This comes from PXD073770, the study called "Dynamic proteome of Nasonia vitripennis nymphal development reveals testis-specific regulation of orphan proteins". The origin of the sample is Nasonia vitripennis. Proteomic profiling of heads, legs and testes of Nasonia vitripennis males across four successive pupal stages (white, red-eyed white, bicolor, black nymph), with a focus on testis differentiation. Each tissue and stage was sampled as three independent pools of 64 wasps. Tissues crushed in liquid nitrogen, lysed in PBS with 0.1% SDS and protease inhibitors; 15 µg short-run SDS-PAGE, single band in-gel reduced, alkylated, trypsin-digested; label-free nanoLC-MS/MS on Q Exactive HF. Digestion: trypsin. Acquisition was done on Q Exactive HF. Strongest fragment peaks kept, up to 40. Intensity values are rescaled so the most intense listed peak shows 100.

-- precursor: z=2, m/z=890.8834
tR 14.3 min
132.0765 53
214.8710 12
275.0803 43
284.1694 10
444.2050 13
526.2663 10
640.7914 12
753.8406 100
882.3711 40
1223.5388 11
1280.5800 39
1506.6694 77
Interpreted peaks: y(2) (284.1694) | y(3) (444.2050) | y(10) (1223.5388) | y(11) (1280.5800) | y(11)²⁺ (640.7914) | y(13) (1506.6694) | y(13)²⁺ (753.8406) | b(2) (275.0803) | precursor-NH3²⁺ (882.3711)
Top hit: NC[Carbamidomethyl]PEGGGKTC[Carbamidomethyl]YIC[Carbamidomethyl]HK
ID confidence: probable, 90%
Chemical formula: C72H113N23O24S3 | Monoisotopic mass: 1779.7491 Da | Precursor mass error: +1.8 ppm | Intensity explained: 82% | Precursor neutral mass: 1779.752 Da | Order taken from the database: N1-C2, P3-E4, G6-I12, H14-K15